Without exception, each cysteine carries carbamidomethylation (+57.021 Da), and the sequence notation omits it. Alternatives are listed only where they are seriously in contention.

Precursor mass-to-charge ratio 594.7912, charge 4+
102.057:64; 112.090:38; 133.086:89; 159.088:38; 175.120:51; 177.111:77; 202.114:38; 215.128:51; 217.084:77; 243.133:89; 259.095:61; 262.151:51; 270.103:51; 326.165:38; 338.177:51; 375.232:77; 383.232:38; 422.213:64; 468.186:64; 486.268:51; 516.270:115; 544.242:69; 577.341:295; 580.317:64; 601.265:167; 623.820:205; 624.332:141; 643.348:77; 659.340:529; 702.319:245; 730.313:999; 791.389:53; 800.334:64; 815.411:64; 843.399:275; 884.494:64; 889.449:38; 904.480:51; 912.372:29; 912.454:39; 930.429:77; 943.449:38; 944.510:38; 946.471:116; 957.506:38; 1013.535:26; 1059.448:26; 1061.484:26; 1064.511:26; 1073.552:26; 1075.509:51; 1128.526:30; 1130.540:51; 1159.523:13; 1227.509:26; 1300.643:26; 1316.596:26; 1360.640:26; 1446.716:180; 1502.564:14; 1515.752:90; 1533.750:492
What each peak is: 102.06 is imm(E); 175.12 is y1; 217.08 is int(SE); 243.13 is int(EI); 259.10 is int(EE); 262.15 is y2; 375.23 is y3; 486.27 is y4-H2O; 544.24 is b5; 580.32 is y9++; 601.27 is b6; 623.82 is y10++; 643.35 is y5-NH3; 659.34 is y11++; 702.32 is a7; 730.31 is b7; 815.41 is y14-NH3++; 843.40 is b8; 884.49 is y7-NH3; 930.43 is b9; 1013.54 is y8-NH3; 1300.64 is y11-NH3; 1446.72 is y12; 1515.75 is y13-H2O; 1533.75 is y13
Suggested sequence: NSRGEGEISEASEEQIRELSR [confident]
Modifications: none
Monoisotopic mass: 2375.1313 Da
Intensity explained: 67%
Order not shown by the fragments: N1-E5, E13-E18

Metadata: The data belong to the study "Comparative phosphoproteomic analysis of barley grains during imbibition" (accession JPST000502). Recorded for this sample: organism: Hordeum vulgare; strain: Golden Promise; material: embryo; extract: phosphopeptide enrichment (HAMMOC, titania). Digestion was done with trypsin. The measurements were made on TripleTOF 5600.